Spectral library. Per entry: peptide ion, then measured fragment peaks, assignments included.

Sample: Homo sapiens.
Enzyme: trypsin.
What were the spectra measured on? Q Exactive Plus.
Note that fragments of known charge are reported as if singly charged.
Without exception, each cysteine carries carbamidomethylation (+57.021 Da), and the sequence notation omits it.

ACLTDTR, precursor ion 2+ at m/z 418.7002
pico 110.072 intens. 25 / pico 115.087 intens. 95 / pico 116.017 intens. 13 / pico 126.055 intens. 17 / pico 129.102 intens. 175 / pico 133.043 intens. 30 <imm(C(cam))> / pico 136.076 intens. 45 / pico 141.066 intens. 13 / pico 143.118 intens. 20 / pico 147.113 intens. 18 /
pico 149.023 intens. 138 / pico 157.133 intens. 169 / pico 158.792 intens. 14 / pico 159.092 intens. 16 / pico 170.028 intens. 11 / pico 170.061 intens. 21 / pico 172.079 intens. 24 / pico 175.119 intens. 78 <y1> / pico 185.129 intens. 49 / pico 198.023 intens. 18 /
pico 204.080 intens. 191 <a2> / pico 215.048 intens. 216 / pico 229.101 intens. 17 / pico 232.075 intens. 450 <b2> / pico 232.141 intens. 15 / pico 242.149 intens. 58 / pico 246.127 intens. 121 <int CL-CO> / pico 249.163 intens. 26 / pico 254.150 intens. 79 / pico 259.141 intens. 20 <y2-NH3> /
pico 274.122 intens. 35 <int CL> / pico 276.167 intens. 696 <y2> / pico 288.203 intens. 24 / pico 313.224 intens. 36 / pico 327.208 intens. 163 / pico 345.159 intens. 30 <b3> / pico 356.184 intens. 13 / pico 369.225 intens. 122 / pico 383.750 intens. 70 / pico 391.193 intens. 73 <y3> /
pico 401.751 intens. 15 / pico 414.243 intens. 25 / pico 443.262 intens. 27 / pico 472.186 intens. 12 / pico 492.241 intens. 476 <y4> / pico 497.319 intens. 97 / pico 542.305 intens. 15 / pico 548.249 intens. 12 / pico 560.306 intens. 37 / pico 562.302 intens. 22 /
pico 587.316 intens. 38 <y5-H2O> / pico 596.240 intens. 11 / pico 596.388 intens. 15 / pico 605.325 intens. 999 <y5> / pico 653.409 intens. 224 / pico 665.338 intens. 13 / pico 694.332 intens. 15 / pico 730.319 intens. 21 / pico 747.339 intens. 98 <y6-H2O> / pico 765.358 intens. 153 <y6> /
pico 801.367 intens. 16 / pico 837.531 intens. 504 / pico 889.367 intens. 16 / pico 929.508 intens. 43
Assignment confidence: 99%

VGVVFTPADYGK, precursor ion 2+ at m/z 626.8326
pico 101.071 intens. 41 / pico 104.053 intens. 129 / pico 110.071 intens. 51 / pico 120.081 intens. 232 <imm(F)> / pico 129.102 intens. 257 <a2> / pico 136.076 intens. 515 <imm(Y)> / pico 143.118 intens. 63 / pico 147.113 intens. 59 <y1> / pico 157.097 intens. 150 <b2> / pico 158.745 intens. 62 /
pico 159.079 intens. 40 / pico 159.092 intens. 179 / pico 170.062 intens. 58 / pico 171.149 intens. 53 / pico 172.115 intens. 47 / pico 175.119 intens. 128 / pico 181.097 intens. 90 / pico 199.142 intens. 53 / pico 199.180 intens. 42 / pico 211.143 intens. 90 /
pico 217.136 intens. 604 / pico 219.150 intens. 34 / pico 229.100 intens. 45 / pico 245.131 intens. 667 / pico 249.160 intens. 105 / pico 256.166 intens. 509 <b3> / pico 258.145 intens. 56 / pico 292.129 intens. 88 / pico 304.164 intens. 79 / pico 327.239 intens. 55 <a4> /
pico 351.184 intens. 32 / pico 355.237 intens. 32 <b4> / pico 358.214 intens. 195 / pico 367.195 intens. 51 <y3> / pico 392.179 intens. 60 / pico 409.826 intens. 55 / pico 420.196 intens. 33 / pico 535.244 intens. 36 <y5-H2O> / pico 603.326 intens. 46 / pico 609.338 intens. 34 /
pico 616.323 intens. 999 / pico 622.318 intens. 34 / pico 631.316 intens. 121 / pico 635.006 intens. 85 / pico 650.313 intens. 525 <y6> / pico 682.876 intens. 45 / pico 683.631 intens. 39 / pico 713.807 intens. 41 / pico 717.360 intens. 207 / pico 718.365 intens. 247 /
pico 719.367 intens. 378 / pico 731.352 intens. 317 / pico 751.358 intens. 279 <y7> / pico 772.162 intens. 33 / pico 776.895 intens. 52 / pico 881.416 intens. 36 <y8-NH3> / pico 894.413 intens. 863 / pico 898.424 intens. 538 <y8> / pico 943.533 intens. 34 / pico 960.495 intens. 313 /
pico 997.493 intens. 213 <y9> / pico 1005.510 intens. 38 / pico 1007.493 intens. 335 / pico 1120.574 intens. 59
Assignment confidence: 99%

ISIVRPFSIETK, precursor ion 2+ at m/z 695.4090
pico 110.072 intens. 45 / pico 129.102 intens. 40 <y1-H2O> / pico 130.086 intens. 15 <y1-NH3> / pico 147.113 intens. 37 <y1> / pico 175.119 intens. 13 / pico 193.108 intens. 16 / pico 201.123 intens. 12 <b2> / pico 230.149 intens. 12 <y2-H2O> / pico 248.160 intens. 89 <y2> / pico 269.106 intens. 30 /
pico 359.193 intens. 14 <y3-H2O> / pico 377.204 intens. 12 <y3> / pico 569.380 intens. 10 <b5> / pico 594.318 intens. 32 / pico 821.436 intens. 12 <y7> / pico 1013.610 intens. 27 <b9> / pico 1021.499 intens. 18 / pico 1114.651 intens. 11 / pico 1120.567 intens. 50 / pico 1142.655 intens. 99 <b10> /
pico 1243.702 intens. 17 <b11> / pico 1251.602 intens. 27 / pico 1276.726 intens. 25 <y11> / pico 1371.806 intens. 56 / pico 1389.809 intens. 999 <precursor>
Assignment confidence: 99%

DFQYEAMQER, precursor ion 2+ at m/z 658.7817
pico 101.071 intens. 328 <imm(Q)> / pico 102.055 intens. 32 <imm(E)> / pico 110.072 intens. 146 / pico 120.081 intens. 252 <imm(F)> / pico 129.102 intens. 182 / pico 136.076 intens. 318 <imm(Y)> / pico 144.066 intens. 51 / pico 158.650 intens. 74 / pico 158.661 intens. 20 / pico 170.063 intens. 44 /
pico 175.119 intens. 180 <y1> / pico 188.149 intens. 30 / pico 199.144 intens. 89 / pico 199.981 intens. 29 / pico 216.183 intens. 34 / pico 217.082 intens. 28 / pico 235.107 intens. 492 <a2> / pico 235.143 intens. 37 / pico 247.107 intens. 65 / pico 258.144 intens. 29 /
pico 263.103 intens. 218 <b2> / pico 362.134 intens. 59 / pico 380.144 intens. 36 / pico 385.709 intens. 34 / pico 386.213 intens. 52 / pico 391.161 intens. 83 <b3> / pico 409.501 intens. 66 / pico 432.217 intens. 45 <y3> / pico 443.729 intens. 31 / pico 457.256 intens. 36 /
pico 486.756 intens. 267 / pico 493.263 intens. 40 / pico 507.259 intens. 124 / pico 518.729 intens. 281 <y8-H2O++> / pico 534.860 intens. 73 / pico 538.276 intens. 37 / pico 541.344 intens. 259 / pico 542.792 intens. 39 / pico 551.278 intens. 250 / pico 560.283 intens. 98 /
pico 563.259 intens. 77 <y4> / pico 624.247 intens. 42 / pico 634.302 intens. 274 <y5> / pico 634.582 intens. 60 / pico 641.328 intens. 60 / pico 678.401 intens. 77 / pico 763.335 intens. 320 <y6> / pico 791.495 intens. 41 / pico 835.404 intens. 39 / pico 875.437 intens. 84 /
pico 878.440 intens. 46 / pico 926.403 intens. 733 <y7> / pico 963.453 intens. 70 / pico 972.499 intens. 144 / pico 1037.412 intens. 39 / pico 1073.553 intens. 39 / pico 1084.582 intens. 46 / pico 1406.700 intens. 233 / pico 1493.733 intens. 999 / pico 1592.799 intens. 366
Assignment confidence: 99%

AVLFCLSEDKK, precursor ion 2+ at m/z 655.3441
pico 101.071 intens. 69 / pico 110.071 intens. 19 / pico 120.081 intens. 14 <imm(F)> / pico 129.102 intens. 77 <y1-H2O> / pico 136.076 intens. 297 / pico 142.123 intens. 18 / pico 143.118 intens. 173 <a2> / pico 147.113 intens. 78 <y1> / pico 158.558 intens. 53 / pico 171.113 intens. 222 <b2> /
pico 175.119 intens. 18 / pico 187.144 intens. 999 / pico 207.113 intens. 134 / pico 215.139 intens. 376 / pico 216.342 intens. 16 / pico 233.165 intens. 33 / pico 235.107 intens. 123 / pico 251.147 intens. 13 / pico 261.158 intens. 11 / pico 275.207 intens. 51 <y2> /
pico 284.196 intens. 120 <b3> / pico 292.129 intens. 16 / pico 308.107 intens. 10 / pico 323.370 intens. 14 / pico 333.181 intens. 17 / pico 347.228 intens. 24 / pico 361.151 intens. 12 <int CLS> / pico 378.202 intens. 91 / pico 390.234 intens. 18 <y3> / pico 407.202 intens. 11 /
pico 409.260 intens. 23 / pico 420.715 intens. 14 / pico 429.227 intens. 13 / pico 440.220 intens. 12 <y7++> / pico 448.233 intens. 52 / pico 451.162 intens. 62 / pico 464.761 intens. 27 / pico 507.259 intens. 102 / pico 534.560 intens. 12 / pico 548.774 intens. 69 /
pico 561.314 intens. 51 / pico 606.304 intens. 64 <y5> / pico 620.338 intens. 75 / pico 634.259 intens. 28 / pico 691.372 intens. 74 / pico 719.386 intens. 66 <y6> / pico 758.912 intens. 88 / pico 805.415 intens. 57 / pico 862.444 intens. 428 / pico 863.435 intens. 18 /
pico 864.421 intens. 12 / pico 879.423 intens. 144 <y7> / pico 880.409 intens. 56 / pico 933.483 intens. 386 / pico 977.794 intens. 12 / pico 1026.491 intens. 387 <y8> / pico 1079.509 intens. 18 / pico 1096.543 intens. 799 / pico 1139.567 intens. 206 / pico 1139.579 intens. 255 <y9> /
pico 1141.549 intens. 13
Assignment confidence: 99%